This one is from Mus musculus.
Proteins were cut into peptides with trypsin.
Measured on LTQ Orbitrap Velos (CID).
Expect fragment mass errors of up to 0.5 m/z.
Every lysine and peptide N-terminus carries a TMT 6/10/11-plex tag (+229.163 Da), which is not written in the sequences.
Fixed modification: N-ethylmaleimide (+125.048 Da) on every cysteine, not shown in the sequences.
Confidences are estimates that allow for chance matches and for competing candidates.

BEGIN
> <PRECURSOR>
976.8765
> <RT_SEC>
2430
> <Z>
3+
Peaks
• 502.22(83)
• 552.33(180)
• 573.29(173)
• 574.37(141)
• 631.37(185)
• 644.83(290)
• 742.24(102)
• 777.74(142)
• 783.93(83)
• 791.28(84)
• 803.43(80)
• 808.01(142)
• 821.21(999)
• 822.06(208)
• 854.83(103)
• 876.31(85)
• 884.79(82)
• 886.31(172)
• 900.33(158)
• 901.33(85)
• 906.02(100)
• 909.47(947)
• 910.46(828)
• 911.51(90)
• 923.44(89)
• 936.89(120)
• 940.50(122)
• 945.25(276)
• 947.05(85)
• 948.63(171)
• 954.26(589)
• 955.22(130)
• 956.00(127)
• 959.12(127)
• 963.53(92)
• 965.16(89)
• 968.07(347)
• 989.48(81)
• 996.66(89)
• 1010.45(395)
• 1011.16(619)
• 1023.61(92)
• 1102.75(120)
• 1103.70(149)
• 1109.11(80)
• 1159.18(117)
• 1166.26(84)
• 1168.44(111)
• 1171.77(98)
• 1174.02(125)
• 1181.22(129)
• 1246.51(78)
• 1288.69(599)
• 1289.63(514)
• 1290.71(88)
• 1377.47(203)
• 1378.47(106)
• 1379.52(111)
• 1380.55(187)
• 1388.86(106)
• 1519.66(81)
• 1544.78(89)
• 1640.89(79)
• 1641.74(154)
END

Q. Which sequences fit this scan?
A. KISSEVWPPAESHLPPESQPVR - 99%

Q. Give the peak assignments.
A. b5(2+) = 502.22; b7(2+) = 644.83; b9(2+) = 742.24; b10(2+) = 777.74; y15(2+) = 821.21; y8 = 909.47; b13-18(2+) = 945.25; b13(2+) = 954.26; y17(2+) = 963.53; b14(2+) = 1010.45; b6 = 1102.75; y21(2+) = 1171.77; y11 = 1246.51; b7 = 1288.69; b7 M+1 = 1289.63; y15 = 1640.89

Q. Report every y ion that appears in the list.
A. y8, y11, y15, y17 and y21.